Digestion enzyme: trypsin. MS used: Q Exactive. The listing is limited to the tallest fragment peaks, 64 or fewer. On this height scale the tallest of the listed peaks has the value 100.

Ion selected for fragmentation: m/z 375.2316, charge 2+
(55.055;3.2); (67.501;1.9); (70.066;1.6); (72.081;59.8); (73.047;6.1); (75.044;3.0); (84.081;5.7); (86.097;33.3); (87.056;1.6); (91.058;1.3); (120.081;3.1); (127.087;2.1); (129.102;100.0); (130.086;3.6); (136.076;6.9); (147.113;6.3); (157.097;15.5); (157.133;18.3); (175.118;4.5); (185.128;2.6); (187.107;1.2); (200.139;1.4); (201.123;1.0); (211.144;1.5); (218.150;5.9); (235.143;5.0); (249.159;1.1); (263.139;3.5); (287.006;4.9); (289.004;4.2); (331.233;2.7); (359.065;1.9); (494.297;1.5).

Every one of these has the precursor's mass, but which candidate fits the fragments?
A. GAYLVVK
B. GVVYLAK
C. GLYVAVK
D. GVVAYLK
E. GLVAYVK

B

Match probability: 99%
Peak annotations:
y1 147.113
y2 218.150
y3 331.233
y4 494.297
b2 157.097
y1-NH3 130.086
y2-H2O 200.139
y2-NH3 201.123
a2 129.102
LA-CO internal 157.133
LA internal 185.128
VY-CO internal 235.143
VY internal 263.139
immonium V 72.081
immonium K-NH3 84.081
immonium L/I 86.097
immonium Y 136.076